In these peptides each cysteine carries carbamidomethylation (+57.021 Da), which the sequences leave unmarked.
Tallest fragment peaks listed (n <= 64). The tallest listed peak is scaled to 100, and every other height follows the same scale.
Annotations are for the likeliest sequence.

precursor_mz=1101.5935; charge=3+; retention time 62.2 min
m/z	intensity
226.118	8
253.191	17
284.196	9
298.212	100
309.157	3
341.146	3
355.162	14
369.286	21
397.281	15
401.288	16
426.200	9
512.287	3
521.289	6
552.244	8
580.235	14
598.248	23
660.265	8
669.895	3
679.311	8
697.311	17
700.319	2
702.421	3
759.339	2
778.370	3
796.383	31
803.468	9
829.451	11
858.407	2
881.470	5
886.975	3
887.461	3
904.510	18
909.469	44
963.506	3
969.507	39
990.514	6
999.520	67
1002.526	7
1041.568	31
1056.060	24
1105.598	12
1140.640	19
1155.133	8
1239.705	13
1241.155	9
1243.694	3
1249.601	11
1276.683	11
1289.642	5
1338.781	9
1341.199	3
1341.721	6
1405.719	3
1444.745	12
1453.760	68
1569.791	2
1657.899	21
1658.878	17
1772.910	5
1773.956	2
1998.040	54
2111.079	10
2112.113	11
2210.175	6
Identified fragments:
401.288,y3+
702.421,y6+
803.468,y7+
904.510,y8+
1041.568,y9+
521.289,y9++
1140.640,y10+
1239.705,y11+
1338.781,y12+
669.895,y12++
1657.899,y15+
829.451,y15++
1772.910,y16+
886.975,y16++
1998.040,y18+
999.520,y18++
1056.060,y19++
2210.175,y20+
1105.598,y20++
1155.133,y21++
1241.155,y23++
1276.683,y24++
1341.199,y25++
1453.760,y28++
1002.526,y29+++
298.212,b3+
397.281,b4+
512.287,y9-H2O++
990.514,y18-H2O++
1444.745,y28-H2O++
369.286,a4+
226.118,int(PQ)
284.196,int(ALV)
341.146,int(PQD)
355.162,int(PGAE)
426.200,int(PGAEA)
660.265,int(PQDGFD)
Rank 1: LALVPGAEAGDVVLPQDGFDVVVHTTSVDLLR (0.99)
Modified residues: none
Formula: C148H240N38O47
Calculated monoisotopic mass: 3301.7558 Da
Precursor mass error: +0.9 ppm
Explained intensity: 68%
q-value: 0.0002
Taxon: Frankia alni
Residues whose order the peaks leave open: L1-L3, P5-A7, G10-D11, P15-Q16, G18-D20, S27-D29, L30-R32

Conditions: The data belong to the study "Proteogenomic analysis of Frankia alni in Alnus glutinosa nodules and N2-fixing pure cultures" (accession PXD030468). Sample organism: Frankia alni. Conditions of this sample: strain: ACN14a. Digestion protease: trypsin. Spectrometer: Q Exactive HF.